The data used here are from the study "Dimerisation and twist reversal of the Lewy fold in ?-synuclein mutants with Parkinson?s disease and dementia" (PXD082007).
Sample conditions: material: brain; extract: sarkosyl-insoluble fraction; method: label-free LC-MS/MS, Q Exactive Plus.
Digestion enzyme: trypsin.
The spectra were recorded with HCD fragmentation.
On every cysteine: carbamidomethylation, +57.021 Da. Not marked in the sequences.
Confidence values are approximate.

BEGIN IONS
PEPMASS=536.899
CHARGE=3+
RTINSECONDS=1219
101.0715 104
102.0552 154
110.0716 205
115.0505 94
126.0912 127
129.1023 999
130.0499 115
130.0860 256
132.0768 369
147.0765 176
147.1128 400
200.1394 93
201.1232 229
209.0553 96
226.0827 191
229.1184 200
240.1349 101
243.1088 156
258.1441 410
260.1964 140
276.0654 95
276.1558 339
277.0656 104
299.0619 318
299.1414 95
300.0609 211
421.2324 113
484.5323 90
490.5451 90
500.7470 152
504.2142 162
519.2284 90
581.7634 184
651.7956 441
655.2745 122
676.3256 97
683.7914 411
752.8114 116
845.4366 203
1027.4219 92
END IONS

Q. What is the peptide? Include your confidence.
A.
  NQGM[Oxidation]DEELERDEK (0.99)

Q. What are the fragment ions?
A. imm. Q 101.0715; imm. E 102.0552; y_1-H2O 129.1023; y_1-NH3 130.0860; y_1 147.1128; b_2-NH3 226.0827; b_2 243.1088; y_2-H2O 258.1441; y_2 276.1558; y_9^2 581.7634; y_11-CH4SO^2 651.7956; y_10^2 655.2745; y_5 676.3256; y_11^2 683.7914

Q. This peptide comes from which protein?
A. Pyruvate dehydrogenase E1 component subunit beta, mitochondrial (PDHB, P11177), residues 40 to 52.

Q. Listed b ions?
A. b2.

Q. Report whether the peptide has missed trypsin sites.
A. Missed sites: 1, after R10.

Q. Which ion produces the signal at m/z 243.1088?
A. The peak at m/z 243.1088 is assigned to b_2, which represents the first 2 residues (NQ), charge 1+.